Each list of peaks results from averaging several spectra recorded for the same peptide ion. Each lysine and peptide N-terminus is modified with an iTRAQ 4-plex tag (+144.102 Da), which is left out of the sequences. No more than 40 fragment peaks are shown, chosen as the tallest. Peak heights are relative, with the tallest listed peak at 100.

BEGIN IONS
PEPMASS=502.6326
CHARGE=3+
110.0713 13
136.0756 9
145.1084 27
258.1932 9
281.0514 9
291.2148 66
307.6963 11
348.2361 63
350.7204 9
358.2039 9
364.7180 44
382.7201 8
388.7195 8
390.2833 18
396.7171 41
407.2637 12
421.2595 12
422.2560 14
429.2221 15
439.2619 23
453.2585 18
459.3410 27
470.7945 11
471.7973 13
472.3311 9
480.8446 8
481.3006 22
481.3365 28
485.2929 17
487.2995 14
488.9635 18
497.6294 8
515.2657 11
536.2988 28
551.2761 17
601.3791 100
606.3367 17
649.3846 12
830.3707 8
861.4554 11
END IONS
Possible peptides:
1. KNM[Oxidation]NLPNVK (firm, 99%)
Intensity explained: 38%
Order taken from the database: K1-N4, P6-N7
Fragment matches: 145.1084 is cleaved tag, 291.2148 is y1, 390.2833 is y2, 396.7171 is b4²⁺, 453.2585 is b5²⁺, 481.3006 is parent-CH4SO³⁺, 487.2995 is y3-NH3, 601.3791 is y4

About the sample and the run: Species sampled: Plasmodium falciparum. Dissociation method: HCD.